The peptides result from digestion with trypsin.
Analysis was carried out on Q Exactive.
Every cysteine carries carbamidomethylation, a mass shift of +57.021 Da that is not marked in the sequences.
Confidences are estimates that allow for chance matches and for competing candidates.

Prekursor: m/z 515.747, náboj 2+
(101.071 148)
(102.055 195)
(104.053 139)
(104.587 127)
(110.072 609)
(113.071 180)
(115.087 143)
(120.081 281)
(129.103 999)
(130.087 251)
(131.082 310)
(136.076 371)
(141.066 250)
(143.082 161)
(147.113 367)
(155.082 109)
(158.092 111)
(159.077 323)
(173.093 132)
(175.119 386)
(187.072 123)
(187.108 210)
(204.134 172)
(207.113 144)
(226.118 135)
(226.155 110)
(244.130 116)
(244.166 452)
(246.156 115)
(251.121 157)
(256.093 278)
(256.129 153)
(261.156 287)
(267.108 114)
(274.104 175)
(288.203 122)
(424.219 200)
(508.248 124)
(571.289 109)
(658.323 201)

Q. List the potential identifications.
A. ASDVSFYNK
Certainty: 99%
Runners-up: none close

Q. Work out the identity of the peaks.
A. F immonium 120.081 | y(1)-H2O 129.103 | y(1)-NH3 130.087 | a(2) 131.082 | Y immonium 136.076 | b(2)-H2O 141.066 | y(1) 147.113 | b(2) 159.077 | y(2)-NH3 244.130 | b(3)-H2O 256.093 | y(2) 261.156 | b(3) 274.104 | y(3) 424.219 | y(4) 571.289 | y(5) 658.323

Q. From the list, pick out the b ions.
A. b2 and b3.

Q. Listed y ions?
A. y1, y2, y3, y4 and y5.

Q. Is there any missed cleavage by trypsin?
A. There are none.